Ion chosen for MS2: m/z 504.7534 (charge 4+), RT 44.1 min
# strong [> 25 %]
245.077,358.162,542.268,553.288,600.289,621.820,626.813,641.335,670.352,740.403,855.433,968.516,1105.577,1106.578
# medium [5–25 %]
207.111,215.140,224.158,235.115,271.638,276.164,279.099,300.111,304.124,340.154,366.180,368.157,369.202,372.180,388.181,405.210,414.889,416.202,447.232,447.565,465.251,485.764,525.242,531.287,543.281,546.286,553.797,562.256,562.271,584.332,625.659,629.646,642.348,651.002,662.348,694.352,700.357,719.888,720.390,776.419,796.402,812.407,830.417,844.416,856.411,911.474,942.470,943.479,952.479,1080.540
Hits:
1. GYDELVPHHIDVVHETR: 0.99
Modifications: none; Formula: C89H134N26O28; Calculated monoisotopic mass: 2014.9861 Da; Mass error: -0.8 ppm; Intensity explained: 71%; Order not shown by the fragments: G1-E4, T16-R17
Peak identities: internal DE = 245.077, y(4)^2 = 271.638, y(2) = 276.164, internal YD = 279.099, internal DEL = 358.162, internal HID = 366.180, internal HET = 368.157, y(9)^3 = 369.202, internal PHH = 372.180, y(3)-17 = 388.181, y(3) = 405.210, y(10)^3 = 414.889, y(11)^3 = 447.232, y(11)^3 13C = 447.565, y(4)-17 = 525.242, y(4) = 542.268, y(9)^2 = 553.288, internal PHHID = 600.289, y(10)^2 = 621.820, y(5) = 641.335, y(11)^2 = 670.352, y(12)^2 = 719.888, y(12)^2 13C = 720.390, y(6) = 740.403, y(13)^2 = 776.419, y(7) = 855.433, y(8) = 968.516, y(9) = 1105.577, y(9) 13C = 1106.578

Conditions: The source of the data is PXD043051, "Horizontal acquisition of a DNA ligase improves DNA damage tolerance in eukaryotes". Species sampled: Adineta vaga. Conditions of this sample: material: whole animal soluble protein extract. Enzyme: trypsin. Instrument: timsTOF Pro.